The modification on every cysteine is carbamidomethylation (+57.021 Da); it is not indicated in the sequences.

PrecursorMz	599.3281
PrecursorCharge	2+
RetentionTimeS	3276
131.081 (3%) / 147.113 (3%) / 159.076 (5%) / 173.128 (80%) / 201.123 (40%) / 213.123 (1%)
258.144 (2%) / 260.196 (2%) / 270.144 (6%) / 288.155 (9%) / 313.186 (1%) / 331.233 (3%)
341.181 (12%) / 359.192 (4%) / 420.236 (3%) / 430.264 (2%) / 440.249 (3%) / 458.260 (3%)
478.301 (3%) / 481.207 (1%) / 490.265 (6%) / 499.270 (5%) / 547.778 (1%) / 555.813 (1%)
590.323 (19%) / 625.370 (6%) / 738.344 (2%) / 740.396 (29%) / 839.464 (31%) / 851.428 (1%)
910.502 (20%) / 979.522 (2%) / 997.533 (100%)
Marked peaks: 147.11 y1 +K, 260.20 y2 +L, 331.23 y3 +A, 478.30 y4 +F, 625.37 y5 +F, 313.19 y5^2+, 740.40 y6 +D, 839.46 y7 +V, 420.24 y7^2+, 910.50 y8 +A, 997.53 y9 +S, 499.27 y9^2+, 555.81 y10^2+ +L, 201.12 b2 +SL, 288.16 b3 +S, 359.19 b4 +A, 458.26 b5 +V, 979.52 y9-H2O, 490.27 y9-H2O^2+, 270.14 b3-H2O, 341.18 b4-H2O, 440.25 b5-H2O, 173.13 a2, 430.26 a5, 590.32 precursor-H2O^2+, 131.08 int SA-CO, 159.08 int SA, 258.14 int SAV, 481.21 int DFFA
Possible peptides:
1. SLSAVDFFALK [very strong]
Mods: none; Calculated mass: 1196.6441 Da; Precursor mass error: -2.1 ppm; Backbone bonds with an ion: 10 of 10; Order not fixed by the main ion series: none

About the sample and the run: Experimental condition: run type: standard. The experiment used HCD for fragmentation. The sample consists of synthetic peptides.